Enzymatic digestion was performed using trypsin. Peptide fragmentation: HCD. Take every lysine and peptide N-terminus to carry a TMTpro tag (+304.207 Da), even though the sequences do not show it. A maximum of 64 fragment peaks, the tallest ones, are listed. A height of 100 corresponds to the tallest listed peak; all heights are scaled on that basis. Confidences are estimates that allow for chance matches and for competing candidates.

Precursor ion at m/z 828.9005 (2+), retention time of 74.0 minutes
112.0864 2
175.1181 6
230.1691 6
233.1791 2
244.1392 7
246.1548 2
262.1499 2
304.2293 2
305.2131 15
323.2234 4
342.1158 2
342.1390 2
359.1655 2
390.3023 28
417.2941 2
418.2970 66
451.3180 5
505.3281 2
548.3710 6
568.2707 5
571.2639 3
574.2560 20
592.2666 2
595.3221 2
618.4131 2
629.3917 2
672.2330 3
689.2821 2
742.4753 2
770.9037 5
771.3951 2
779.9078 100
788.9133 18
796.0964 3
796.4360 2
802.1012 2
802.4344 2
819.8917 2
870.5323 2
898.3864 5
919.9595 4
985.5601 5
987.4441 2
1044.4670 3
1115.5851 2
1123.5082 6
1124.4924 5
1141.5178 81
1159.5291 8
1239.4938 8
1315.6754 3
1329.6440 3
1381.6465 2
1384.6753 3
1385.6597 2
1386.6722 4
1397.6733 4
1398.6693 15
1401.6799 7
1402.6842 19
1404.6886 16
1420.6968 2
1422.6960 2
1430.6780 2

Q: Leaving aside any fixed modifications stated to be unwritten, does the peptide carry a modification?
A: Yes - phosphorylation on S11.

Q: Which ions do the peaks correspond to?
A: 175.12 is y1 +R, 342.12 is y2 +S[Phospho], 672.23 is y5 +SQD, 1239.49 is y11, 418.30 is b1 +I, 629.39 is b4 +PGG, 742.48 is b5 +L, 870.53 is b6 +Q, 985.56 is b7 +D, 1315.68 is b10 +SQD, 244.14 is y2-98, 359.17 is y3-98, 574.26 is y5-98, 689.28 is y6-98, 987.44 is y9-98, 1044.47 is y10-98, 1141.52 is y11-98, 571.26 is y11-98(2+), 390.30 is a1, 779.91 is p-98(2+), 819.89 is p-18(2+), 568.27 is int(PGGLQD), 112.09 is R-17 immonium, 305.21 is cleaved tag

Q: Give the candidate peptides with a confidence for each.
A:
1. IPGGLQDSQDS[Phospho]R (99%)

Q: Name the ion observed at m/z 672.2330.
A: m/z 672.2330 is labelled y5, which refers to the last 5 residues (SQDSR), charge 1+.

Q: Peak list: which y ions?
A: y1, y2, y5 and y11.

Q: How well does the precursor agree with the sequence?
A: Calculated m/z 828.8993 implies an error of +1.4 ppm.